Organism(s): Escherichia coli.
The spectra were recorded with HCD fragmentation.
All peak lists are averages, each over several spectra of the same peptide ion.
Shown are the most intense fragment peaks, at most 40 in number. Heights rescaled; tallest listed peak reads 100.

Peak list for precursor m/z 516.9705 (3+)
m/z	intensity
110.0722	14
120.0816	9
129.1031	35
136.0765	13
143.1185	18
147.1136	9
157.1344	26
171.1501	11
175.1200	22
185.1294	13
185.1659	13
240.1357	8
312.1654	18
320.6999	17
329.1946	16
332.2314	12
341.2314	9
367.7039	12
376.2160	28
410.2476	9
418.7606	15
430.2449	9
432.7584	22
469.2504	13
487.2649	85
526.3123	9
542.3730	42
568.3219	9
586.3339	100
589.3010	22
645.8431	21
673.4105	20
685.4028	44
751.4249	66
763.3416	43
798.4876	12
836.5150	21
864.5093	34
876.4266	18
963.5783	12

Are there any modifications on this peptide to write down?
None to report.

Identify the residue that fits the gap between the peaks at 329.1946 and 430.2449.
Spacing 101.0503 -> threonine (T), residue mass 101.0477.

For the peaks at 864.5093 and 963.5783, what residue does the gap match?
Gap: 99.0690 | Match: valine (V) | Residue mass: 99.0684

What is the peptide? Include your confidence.
ALRQGPQIVVGTPGR
Certainty: confident

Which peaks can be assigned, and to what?
175.1200 [y1], 329.1946 [y3], 430.2449 [y4], 487.2649 [y5], 586.3339 [y6], 685.4028 [y7], 798.4876 [y8], 185.1294 [b2], 341.2314 [b3], 526.3123 [b5], 751.4249 [b7], 376.2160 [b7^2], 864.5093 [b8], 432.7584 [b8^2], 963.5783 [b9], 312.1654 [y3-17], 469.2504 [y5-18], 568.3219 [y6-18], 367.7039 [b7-17^2], 157.1344 [a2], 836.5150 [a8]

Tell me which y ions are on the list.
y1, y3, y4, y5, y6, y7 and y8.

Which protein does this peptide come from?
ATP-dependent RNA helicase DeaD (deaD, P0A9P6), residues 121 to 135.

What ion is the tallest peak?
At m/z 586.3339: y6, corresponding to the last 6 residues (VGTPGR), charge 1+.